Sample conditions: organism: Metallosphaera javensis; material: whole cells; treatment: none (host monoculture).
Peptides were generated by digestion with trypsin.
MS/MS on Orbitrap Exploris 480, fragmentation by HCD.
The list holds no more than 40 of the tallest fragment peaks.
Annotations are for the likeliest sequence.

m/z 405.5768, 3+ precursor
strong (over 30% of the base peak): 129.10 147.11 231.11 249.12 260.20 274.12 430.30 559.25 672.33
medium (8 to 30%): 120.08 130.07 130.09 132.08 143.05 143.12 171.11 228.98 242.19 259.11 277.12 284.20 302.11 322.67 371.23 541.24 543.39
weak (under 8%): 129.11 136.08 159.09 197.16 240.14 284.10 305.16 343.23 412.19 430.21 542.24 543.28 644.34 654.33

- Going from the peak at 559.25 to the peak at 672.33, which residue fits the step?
  The two peaks differ by 113.08; this matches leucine or isoleucine (L/I), residue mass 113.08.

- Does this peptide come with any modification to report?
  No.

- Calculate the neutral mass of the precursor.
  1213.709 Da; that is (m/z − 1.00728) times 3.

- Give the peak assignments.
  147.11 (y1 +K), 260.20 (y2 +L), 430.30 (y4 +GI), 543.39 (y5 +L), 302.11 (b2 +DW), 430.21 (b3 +K), 559.25 (b4 +E), 672.33 (b5 +L), 129.10 (y1-H2O), 130.09 (y1-NH3), 242.19 (y2-H2O), 284.10 (b2-H2O), 412.19 (b3-H2O), 541.24 (b4-H2O), 654.33 (b5-H2O), 274.12 (a2), 644.34 (a5), 143.12 (int LG-CO), 171.11 (int LG), 284.20 (int LLG), 371.23 (int KEL), 159.09 (imm. W)

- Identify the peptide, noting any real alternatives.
  - DWKELLGILK: 99%

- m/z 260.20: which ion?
  Identity of m/z 260.20: y2 - the last 2 residues (LK), charge 1+.

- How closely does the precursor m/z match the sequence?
  The expected m/z is 405.5763, making the error +1.2 ppm.

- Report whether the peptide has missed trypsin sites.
  The enzyme failed to cut after K3, giving a count of 1.